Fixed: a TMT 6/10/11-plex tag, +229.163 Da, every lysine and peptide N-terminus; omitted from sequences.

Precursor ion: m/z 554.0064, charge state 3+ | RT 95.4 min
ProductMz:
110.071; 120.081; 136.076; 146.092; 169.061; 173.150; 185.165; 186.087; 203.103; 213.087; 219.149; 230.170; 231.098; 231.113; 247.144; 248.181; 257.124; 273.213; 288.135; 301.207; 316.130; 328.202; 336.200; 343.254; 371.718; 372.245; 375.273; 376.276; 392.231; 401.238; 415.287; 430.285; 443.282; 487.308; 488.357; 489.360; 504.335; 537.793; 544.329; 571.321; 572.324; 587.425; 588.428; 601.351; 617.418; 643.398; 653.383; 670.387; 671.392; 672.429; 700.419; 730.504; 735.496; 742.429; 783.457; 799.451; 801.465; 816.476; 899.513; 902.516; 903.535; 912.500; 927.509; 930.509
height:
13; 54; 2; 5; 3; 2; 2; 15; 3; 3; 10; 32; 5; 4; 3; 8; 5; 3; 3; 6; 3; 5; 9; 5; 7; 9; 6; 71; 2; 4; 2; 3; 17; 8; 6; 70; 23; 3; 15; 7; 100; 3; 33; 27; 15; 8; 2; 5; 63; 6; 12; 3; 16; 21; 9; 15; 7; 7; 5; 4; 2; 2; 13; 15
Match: LSNGVTEILQK - very high, 99%
Modifications: only the fixed ones | Precursor error: +0.1 ppm | Cleavages seen: 10 of 10 | From protein: Vacuolar protein sorting-associated protein 41 homolog (VPS41, P49754) | Location: 35-45 | Observed mass: 1658.997 Da | Order not fixed by the main ion series: none
Assigned peaks: y1 at 376.28, cleaved tag at 230.17, b4 at 601.35, y2 at 504.34, b7 at 930.51, b3 at 544.33, y3 at 617.42, b5 at 700.42, b6-18 at 783.46, y2-17 at 487.31, b6 at 801.47, a5 at 672.43, b1 at 343.25, a7 at 902.52, y4 at 730.50, b2 at 430.29, b7-18 at 912.50

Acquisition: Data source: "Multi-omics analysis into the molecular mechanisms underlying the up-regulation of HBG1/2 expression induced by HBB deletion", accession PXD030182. The biological source of the sample is Homo sapiens. The peptides result from digestion with trypsin. Spectra were recorded on LTQ Orbitrap using HCD fragmentation.